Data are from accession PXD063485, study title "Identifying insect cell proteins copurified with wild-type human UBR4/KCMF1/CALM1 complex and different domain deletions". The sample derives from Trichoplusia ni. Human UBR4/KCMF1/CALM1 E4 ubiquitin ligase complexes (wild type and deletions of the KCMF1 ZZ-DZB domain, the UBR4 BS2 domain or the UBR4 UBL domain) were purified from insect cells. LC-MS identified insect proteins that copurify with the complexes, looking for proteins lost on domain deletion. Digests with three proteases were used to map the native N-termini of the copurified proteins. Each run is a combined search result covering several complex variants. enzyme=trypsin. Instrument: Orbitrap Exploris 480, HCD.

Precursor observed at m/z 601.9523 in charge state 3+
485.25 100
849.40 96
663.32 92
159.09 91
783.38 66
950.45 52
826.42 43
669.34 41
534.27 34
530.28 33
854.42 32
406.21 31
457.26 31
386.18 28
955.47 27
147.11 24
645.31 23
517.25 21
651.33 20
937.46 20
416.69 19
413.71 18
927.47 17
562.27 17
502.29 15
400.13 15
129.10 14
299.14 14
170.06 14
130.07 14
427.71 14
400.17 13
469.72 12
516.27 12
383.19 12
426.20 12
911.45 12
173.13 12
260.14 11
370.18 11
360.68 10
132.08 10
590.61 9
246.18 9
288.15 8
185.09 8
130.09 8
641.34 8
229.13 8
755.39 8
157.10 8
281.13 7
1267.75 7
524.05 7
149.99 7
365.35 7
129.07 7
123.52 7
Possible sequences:
* DRNVPSNATWEQC[Carbamidomethyl]VK, 99%
Modified residues: carbamidomethylation on C13
Molecular formula: C75H118N24O26S
Theoretical neutral mass: 1802.8370 Da
Bond coverage: 11 of 14
Protein match: Pre-mRNA-processing factor 40 homolog A isoform X1 (LOC113497376, A0A7E5VX70)
Protein's organism: Trichoplusia ni
Precursor neutral mass: 1802.835 Da
Residues whose order the peaks leave open: D1-N3, P5-S6
Annotated peaks:
  129.10 y1-H2O
  130.09 y1-NH3
  147.11 y1
  157.10 PS-CO internal
  159.09 imm(W)
  185.09 PS internal
  246.18 y2
  281.13 PSN-H2O internal
  299.14 PSN internal
  370.18 PSNA internal
  383.19 b7-H2O 2+
  386.18 b3
  406.21 y3
  416.69 y6-NH3 2+
  427.71 b8 2+
  457.26 a4
  469.72 b9-NH3 2+
  485.25 b4
  516.27 y4-H2O
  517.25 y4-NH3
  534.27 y4
  562.27 b10-H2O 2+
  641.34 a6
  645.31 y5-H2O
  651.33 b6-H2O
  663.32 y5
  669.34 b6
  755.39 a7
  783.38 b7
  826.42 a8
  849.40 y6
  854.42 b8
  927.47 a9
  937.46 b9-H2O
  950.45 y7
  955.47 b9